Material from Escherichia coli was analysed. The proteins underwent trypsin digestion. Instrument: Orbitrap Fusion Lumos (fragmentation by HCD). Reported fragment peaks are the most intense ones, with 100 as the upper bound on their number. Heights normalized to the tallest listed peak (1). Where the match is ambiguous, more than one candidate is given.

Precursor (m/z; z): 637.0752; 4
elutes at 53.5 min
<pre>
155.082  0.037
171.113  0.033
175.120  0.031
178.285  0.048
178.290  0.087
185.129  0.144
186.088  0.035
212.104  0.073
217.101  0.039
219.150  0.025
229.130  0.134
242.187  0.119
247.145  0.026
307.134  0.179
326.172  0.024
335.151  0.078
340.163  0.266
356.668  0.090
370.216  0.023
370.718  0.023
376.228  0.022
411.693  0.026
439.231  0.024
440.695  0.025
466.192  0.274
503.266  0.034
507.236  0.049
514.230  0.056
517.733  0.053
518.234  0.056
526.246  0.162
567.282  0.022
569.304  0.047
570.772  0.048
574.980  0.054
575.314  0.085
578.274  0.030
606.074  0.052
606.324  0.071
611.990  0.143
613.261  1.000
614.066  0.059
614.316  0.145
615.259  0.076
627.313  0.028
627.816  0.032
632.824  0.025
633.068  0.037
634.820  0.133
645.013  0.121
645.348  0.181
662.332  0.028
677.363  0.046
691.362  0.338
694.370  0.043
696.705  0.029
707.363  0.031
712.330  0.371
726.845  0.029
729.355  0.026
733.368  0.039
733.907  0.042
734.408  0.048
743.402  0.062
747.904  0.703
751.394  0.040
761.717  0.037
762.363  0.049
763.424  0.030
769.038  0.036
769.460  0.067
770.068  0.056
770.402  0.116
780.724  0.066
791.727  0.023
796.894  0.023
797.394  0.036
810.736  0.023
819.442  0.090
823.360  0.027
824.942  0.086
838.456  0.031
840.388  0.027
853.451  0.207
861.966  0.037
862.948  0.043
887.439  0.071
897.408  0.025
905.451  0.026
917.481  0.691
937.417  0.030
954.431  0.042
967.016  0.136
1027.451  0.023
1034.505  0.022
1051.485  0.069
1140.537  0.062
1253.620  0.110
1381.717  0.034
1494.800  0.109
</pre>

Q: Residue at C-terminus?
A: Arginine, written R.

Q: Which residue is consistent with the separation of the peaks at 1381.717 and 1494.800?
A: That is a gap of 113.083, so it matches leucine or isoleucine (L/I) (residue mass 113.084).

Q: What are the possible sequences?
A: LKPGQDSIHYEILPGGQVFMC[+57.0215]R, probability 0.99

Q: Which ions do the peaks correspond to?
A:
mz,ion
155.082,int(PG)
175.120,y1+
186.088,int(GQ)
212.104,int(PGG)
219.150,int(VF-CO)
242.187,b2+
247.145,int(VF)
307.134,y4++
335.151,y2+
340.163,int(PGGQ)
356.668,y5++
439.231,int(PGGQV)
440.695,y7-NH3++
466.192,y3+
517.733,y9-NH3++
518.234,y9-NH3++ isotope
526.246,y9++
569.304,b16+++
611.990,b17+++
613.261,y4+
632.824,p-NH3++++
634.820,b11++
645.013,b18+++
645.348,b18+++ isotope
691.362,b12++
712.330,y5+
747.904,b13++
823.360,y6-NH3+
824.942,b15++
840.388,y6+
853.451,b16++
897.408,y7+
917.481,b17++
954.431,y8+
967.016,b18++
1051.485,y9+
1381.717,b12+
1494.800,b13+